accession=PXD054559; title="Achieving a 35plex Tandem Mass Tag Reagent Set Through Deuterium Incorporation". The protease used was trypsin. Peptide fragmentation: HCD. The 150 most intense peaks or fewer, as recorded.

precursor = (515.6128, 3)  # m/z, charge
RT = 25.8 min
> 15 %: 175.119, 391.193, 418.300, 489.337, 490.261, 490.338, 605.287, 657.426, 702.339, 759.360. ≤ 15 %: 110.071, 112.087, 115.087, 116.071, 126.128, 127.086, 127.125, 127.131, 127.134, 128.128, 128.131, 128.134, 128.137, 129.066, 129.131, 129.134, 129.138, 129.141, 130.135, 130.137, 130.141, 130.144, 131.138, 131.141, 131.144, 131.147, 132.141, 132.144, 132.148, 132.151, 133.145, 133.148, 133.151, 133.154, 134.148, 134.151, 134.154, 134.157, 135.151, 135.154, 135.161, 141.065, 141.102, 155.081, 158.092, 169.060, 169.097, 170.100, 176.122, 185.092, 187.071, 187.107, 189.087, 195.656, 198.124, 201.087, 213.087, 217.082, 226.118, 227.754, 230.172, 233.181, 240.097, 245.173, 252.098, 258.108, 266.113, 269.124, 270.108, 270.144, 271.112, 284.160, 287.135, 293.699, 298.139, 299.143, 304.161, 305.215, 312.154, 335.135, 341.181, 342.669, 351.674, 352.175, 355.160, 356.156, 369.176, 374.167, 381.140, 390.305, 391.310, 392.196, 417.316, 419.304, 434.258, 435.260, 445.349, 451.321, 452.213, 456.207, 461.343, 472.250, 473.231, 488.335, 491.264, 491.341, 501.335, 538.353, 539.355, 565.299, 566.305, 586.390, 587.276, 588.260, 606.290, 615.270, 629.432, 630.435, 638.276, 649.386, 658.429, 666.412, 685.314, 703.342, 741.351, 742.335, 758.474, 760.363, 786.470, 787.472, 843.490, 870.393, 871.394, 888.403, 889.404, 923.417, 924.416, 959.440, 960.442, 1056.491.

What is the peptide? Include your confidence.
1. [+304.2071]-IAPAEGPDVSER, probability 99%

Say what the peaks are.
112.087 imm R-NH3, 126.128 reporter, 127.086 GP-CO internal, 127.125 reporter, 127.131 reporter, 127.134 reporter, 128.128 reporter, 128.131 reporter, 128.134 reporter, 128.137 reporter, 129.131 reporter, 129.134 reporter, 129.138 reporter, 129.141 reporter, 130.135 reporter, 130.137 reporter, 130.141 reporter, 130.144 reporter, 131.138 reporter, 131.141 reporter, 131.144 reporter, 131.147 reporter, 132.141 reporter, 132.144 reporter, 132.148 reporter, 132.151 reporter, 133.145 reporter, 133.148 reporter, 133.151 reporter, 133.154 reporter, 134.148 reporter, 134.151 reporter, 134.154 reporter, 134.157 reporter, 135.151 reporter, 135.154 reporter, 135.161 reporter, 141.102 AP-CO internal, 155.081 GP internal, 158.092 y1-NH3, 169.060 EG-H2O internal, 169.097 AP internal, 170.100 AP internal isotope, 175.119 y1, 176.122 y1 isotope, 185.092 PD-CO internal, 187.071 EG internal, 187.107 VS internal, 189.087 SE-CO internal, 201.087 AE internal, 213.087 PD internal, 217.082 SE internal, 240.097 AEG-H2O internal, 258.108 AEG internal, 270.108 GPD internal, 271.112 GPD internal isotope, 287.135 y2-NH3, 298.139 PAE internal, 299.143 PAE internal isotope, 304.161 y2, 305.215 whole tag, 312.154 PDV internal, 342.669 y6-H2O^2+, 351.674 y6^2+, 352.175 y6^2+ isotope, 355.160 PAEG internal, 369.176 APAE internal, 374.167 y3-NH3, 390.305 a1, 391.193 y3, 391.310 a1 isotope, 392.196 y3 isotope, 418.300 b1, 419.304 b1 isotope, 452.213 PAEGP internal, 461.343 a2, 472.250 y4-H2O, 473.231 y4-NH3, 489.337 b2, 490.261 y4, 490.338 b2 isotope, 491.264 y4 isotope, 491.341 b2 2nd isotope, 586.390 b3, 587.276 y5-H2O, 588.260 y5-NH3, 605.287 y5, 606.290 y5 isotope, 629.432 a4, 630.435 a4 isotope, 657.426 b4, 658.429 b4 isotope, 685.314 y6-NH3, 702.339 y6, 703.342 y6 isotope, 741.351 y7-H2O, 742.335 y7-NH3, 758.474 a5, 759.360 y7, 760.363 y7 isotope, 786.470 b5, 787.472 b5 isotope, 843.490 b6, 870.393 y8-H2O, 871.394 y8-H2O isotope, 888.403 y8, 889.404 y8 isotope, 959.440 y9, 960.442 y9 isotope, 1056.491 y10